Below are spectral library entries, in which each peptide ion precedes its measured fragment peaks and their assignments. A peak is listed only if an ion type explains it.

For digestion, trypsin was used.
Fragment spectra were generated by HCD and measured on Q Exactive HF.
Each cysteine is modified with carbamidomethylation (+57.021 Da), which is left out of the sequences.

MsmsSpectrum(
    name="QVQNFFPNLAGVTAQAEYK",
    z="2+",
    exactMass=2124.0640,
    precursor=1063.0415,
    ions=[
    (101.072,45,"a1+"),
    (200.140,112,"a2+"),
    (228.134,137,"b2+"),
    (243.109,148,"internal QN"),
    (310.178,42,"y2+"),
    (338.184,55,"b3-H2O+"),
    (339.165,108,"b3-NH3+"),
    (356.193,103,"b3+"),
    (390.178,130,"internal QNF"),
    (453.205,210,"b4-NH3+"),
    (510.254,98,"y4+"),
    (537.246,44,"internal QNFF"),
    (599.295,54,"b5-H2O+"),
    (600.279,619,"b5-NH3+"),
    (617.305,138,"b5+"),
    (638.313,36,"y5+"),
    (709.347,90,"y6+"),
    (746.359,42,"b6-H2O+"),
    (764.372,99,"b6+"),
    (810.399,175,"y7+"),
    (966.489,260,"y9+"),
    (1037.522,169,"y10+"),
    (1054.035,106,"precursor-H2O++"),
    (1071.532,36,"b9-NH3+"),
    (1150.612,86,"y11+"),
    (1361.705,1000,"y13+")
]
)
Chance of being right: 99%

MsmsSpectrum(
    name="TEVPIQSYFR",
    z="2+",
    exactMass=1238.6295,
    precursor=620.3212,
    ions=[
    (101.071,20,"imm Q"),
    (120.081,94,"imm F"),
    (136.076,65,"imm Y"),
    (175.120,30,"y1+"),
    (183.150,124,"internal PI-CO"),
    (203.102,307,"a2+"),
    (211.144,101,"internal PI"),
    (213.087,23,"b2-H2O+"),
    (231.098,1000,"b2+"),
    (330.165,100,"b3+"),
    (339.201,25,"internal PIQ"),
    (455.742,241,"y7++"),
    (505.275,92,"y8++"),
    (572.281,84,"y4+"),
    (700.341,215,"y5+"),
    (813.428,37,"y6+"),
    (892.469,21,"y7-H2O+"),
    (910.479,843,"y7+"),
    (1009.541,124,"y8+")
]
)
Chance of being right: 99%

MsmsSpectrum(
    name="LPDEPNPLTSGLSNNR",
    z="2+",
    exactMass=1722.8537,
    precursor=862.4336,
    ions=[
    (183.148,77,"a2+"),
    (211.144,69,"b2+"),
    (212.102,200,"internal PN"),
    (213.087,200,"internal PD"),
    (289.163,49,"y2+"),
    (326.171,239,"b3+"),
    (342.130,520,"internal PDE"),
    (427.219,238,"a4+"),
    (455.213,902,"b4+"),
    (490.239,239,"y4+"),
    (529.783,59,"y10++"),
    (552.266,63,"b5+"),
    (553.225,47,"internal PDEPN"),
    (635.332,190,"y12++"),
    (649.286,60,"b6-NH3+"),
    (660.342,210,"y6+"),
    (666.311,389,"b6+"),
    (699.847,45,"y13++"),
    (747.375,293,"y7+"),
    (763.360,53,"b7+"),
    (805.887,353,"y15++"),
    (848.421,342,"y8+"),
    (853.431,67,"precursor-H2O++"),
    (853.927,214,"precursor-NH3++"),
    (1058.562,844,"y10+"),
    (1172.604,86,"y11+"),
    (1269.656,1000,"y12+"),
    (1398.699,92,"y13+"),
    (1513.717,82,"y14+")
]
)
Chance of being right: 99%

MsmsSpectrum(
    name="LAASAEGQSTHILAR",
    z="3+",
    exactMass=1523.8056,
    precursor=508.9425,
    ions=[
    (131.082,141,"internal AS-CO"),
    (157.134,872,"a2+"),
    (159.076,197,"internal AS"),
    (175.119,199,"y1+"),
    (185.129,1000,"b2+"),
    (201.087,141,"internal AE"),
    (212.103,292,"internal AAS-H2O"),
    (230.113,76,"internal AAS"),
    (246.156,184,"y2+"),
    (359.241,333,"y3+"),
    (472.321,246,"y4+"),
    (491.779,318,"y9++"),
    (547.291,76,"y10-H2O++"),
    (556.295,281,"y10++"),
    (591.816,325,"y11++"),
    (609.385,271,"y5+"),
    (635.333,309,"y12++"),
    (662.332,66,"y13-NH3++"),
    (670.848,442,"y13++"),
    (706.366,73,"y14++"),
    (710.430,205,"y6+"),
    (797.465,455,"y7+"),
    (925.520,165,"y8+"),
    (982.547,441,"y9+"),
    (1111.577,77,"y10+")
]
)
Chance of being right: 99%